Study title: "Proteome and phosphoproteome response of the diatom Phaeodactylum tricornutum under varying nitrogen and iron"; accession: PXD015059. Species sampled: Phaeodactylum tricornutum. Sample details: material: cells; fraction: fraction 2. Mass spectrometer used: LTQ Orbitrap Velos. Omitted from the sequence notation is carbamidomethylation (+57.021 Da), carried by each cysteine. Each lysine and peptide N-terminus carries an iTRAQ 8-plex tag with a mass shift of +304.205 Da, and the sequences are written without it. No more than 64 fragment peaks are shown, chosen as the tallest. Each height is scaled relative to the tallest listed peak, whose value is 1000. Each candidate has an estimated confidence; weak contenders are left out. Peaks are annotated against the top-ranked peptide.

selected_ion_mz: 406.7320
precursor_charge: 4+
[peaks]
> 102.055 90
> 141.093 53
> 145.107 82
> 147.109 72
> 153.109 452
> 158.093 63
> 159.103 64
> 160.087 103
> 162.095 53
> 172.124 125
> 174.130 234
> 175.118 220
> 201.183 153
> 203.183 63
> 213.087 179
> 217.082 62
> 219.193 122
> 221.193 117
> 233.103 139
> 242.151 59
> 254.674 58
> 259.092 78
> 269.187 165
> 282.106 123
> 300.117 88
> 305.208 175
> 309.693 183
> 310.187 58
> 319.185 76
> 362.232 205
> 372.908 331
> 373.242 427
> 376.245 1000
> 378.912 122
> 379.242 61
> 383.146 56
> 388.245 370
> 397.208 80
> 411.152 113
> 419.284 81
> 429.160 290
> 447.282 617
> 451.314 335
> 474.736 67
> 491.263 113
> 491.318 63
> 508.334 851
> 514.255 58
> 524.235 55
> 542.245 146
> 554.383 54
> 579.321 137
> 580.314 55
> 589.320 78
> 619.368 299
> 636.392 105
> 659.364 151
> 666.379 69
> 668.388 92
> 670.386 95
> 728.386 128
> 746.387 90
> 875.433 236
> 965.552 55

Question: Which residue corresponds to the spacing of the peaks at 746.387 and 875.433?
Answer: The peaks are 129.046 apart, matching glutamate (E) with residue mass 129.043.

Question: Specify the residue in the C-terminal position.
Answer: Lysine (K)

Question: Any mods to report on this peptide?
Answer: No, none.

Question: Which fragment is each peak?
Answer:
  451.314 y1 +K
  508.334 y2 +G
  254.674 y2++
  636.392 y3 +Q
  965.552 y6 +SEL
  589.320 y8++ +PD
  376.245 b1 +A
  447.282 b2 +A
  659.364 b4 +PD
  746.387 b5 +S
  875.433 b6 +E
  619.368 y3-NH3
  310.187 y3-NH3++
  580.314 y8-H2O++
  728.386 b5-H2O
  419.284 a2
  213.087 internal PD
  217.082 internal SE
  242.151 internal LQ
  282.106 internal PDS-H2O
  300.117 internal PDS
  429.160 internal PDSE
  542.245 internal PDSEL
  102.055 imm(E)
  305.208 intact tag

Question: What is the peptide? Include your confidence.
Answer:
* AAPDSELQGK 99%

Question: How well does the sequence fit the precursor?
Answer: The m/z should be 406.7345 in theory, so the error is -6.2 ppm.

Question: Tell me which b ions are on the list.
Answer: b1, b2, b4, b5 and b6.